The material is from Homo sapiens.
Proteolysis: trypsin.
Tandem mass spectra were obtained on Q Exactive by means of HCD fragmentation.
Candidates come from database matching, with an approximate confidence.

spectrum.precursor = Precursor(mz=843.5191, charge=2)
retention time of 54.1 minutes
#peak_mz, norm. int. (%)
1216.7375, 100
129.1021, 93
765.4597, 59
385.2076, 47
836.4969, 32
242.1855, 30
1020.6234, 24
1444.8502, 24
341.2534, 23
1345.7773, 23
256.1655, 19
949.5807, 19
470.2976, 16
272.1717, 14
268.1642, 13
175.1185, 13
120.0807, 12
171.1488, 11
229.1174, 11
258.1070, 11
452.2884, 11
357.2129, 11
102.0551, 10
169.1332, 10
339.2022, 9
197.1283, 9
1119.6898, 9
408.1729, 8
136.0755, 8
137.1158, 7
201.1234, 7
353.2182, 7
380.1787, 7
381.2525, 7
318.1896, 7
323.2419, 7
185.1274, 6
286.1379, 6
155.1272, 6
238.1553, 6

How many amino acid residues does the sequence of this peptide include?
The peptide has 16 residues.

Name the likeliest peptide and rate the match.
IKVEPVALAPSPVIPR
ID confidence: 99%

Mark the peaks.
1216.7375  y12
765.4597  y7
836.4969  y8
242.1855  b2
1020.6234  y10
1444.8502  y14
341.2534  b3
1345.7773  y13
256.1655  internal ALA
949.5807  y9
470.2976  b4
272.1717  y2
268.1642  internal PVA
175.1185  y1
229.1174  internal VE
452.2884  b4-H2O
357.2129  internal KVE
102.0551  Imm-E
169.1332  internal PV-CO
339.2022  internal KVE-H2O
197.1283  internal PV
1119.6898  y11
201.1234  internal VE-CO
353.2182  internal ALAP
323.2419  b3-H2O
185.1274  internal AL

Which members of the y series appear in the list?
y1, y2, y7, y8, y9, y10, y11, y12, y13 and y14.

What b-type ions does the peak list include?
b2, b3 and b4.

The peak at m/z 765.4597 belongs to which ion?
Peak m/z 765.4597 -> y7: the last 7 residues (PSPVIPR), charge 1+.